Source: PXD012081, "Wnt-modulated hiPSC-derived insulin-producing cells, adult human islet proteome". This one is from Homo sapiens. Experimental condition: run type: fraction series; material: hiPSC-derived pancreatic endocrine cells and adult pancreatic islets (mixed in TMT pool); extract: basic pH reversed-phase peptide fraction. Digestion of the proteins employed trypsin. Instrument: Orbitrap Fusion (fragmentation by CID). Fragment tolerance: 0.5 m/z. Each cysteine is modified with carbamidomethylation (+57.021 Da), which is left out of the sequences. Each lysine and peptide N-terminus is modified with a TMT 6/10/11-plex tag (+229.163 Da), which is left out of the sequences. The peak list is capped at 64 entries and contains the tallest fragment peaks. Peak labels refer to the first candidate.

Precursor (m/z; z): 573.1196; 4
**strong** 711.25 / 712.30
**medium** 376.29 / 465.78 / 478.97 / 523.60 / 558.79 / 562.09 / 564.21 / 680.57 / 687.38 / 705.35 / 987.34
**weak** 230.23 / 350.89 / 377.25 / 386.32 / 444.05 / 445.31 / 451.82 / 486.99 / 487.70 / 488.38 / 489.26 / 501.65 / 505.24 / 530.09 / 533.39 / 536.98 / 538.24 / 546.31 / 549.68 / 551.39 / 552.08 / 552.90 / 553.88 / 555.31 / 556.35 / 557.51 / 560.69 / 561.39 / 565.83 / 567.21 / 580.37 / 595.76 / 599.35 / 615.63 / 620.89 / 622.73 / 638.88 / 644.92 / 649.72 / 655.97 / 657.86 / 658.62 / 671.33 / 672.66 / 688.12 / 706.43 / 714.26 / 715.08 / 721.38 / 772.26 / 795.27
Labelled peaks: y1 = 376.29; y2 = 505.24; y6++ = 580.37; y7++ = 644.92; y8++ = 680.57; b4++ = 465.78; b9-H2O++ = 705.35; y1 13C = 377.25
Proposed peptide: LKTEAEIALKEK
Conf.: 0.99
Chemical formula: C93[13C]16H189N19[15N]4O28; Theoretical neutral mass: 2288.4491 Da; Precursor error: +0.1 ppm; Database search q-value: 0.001; Measured neutral mass: 2288.449 Da; Order taken from the database: L1-E4, I7-K10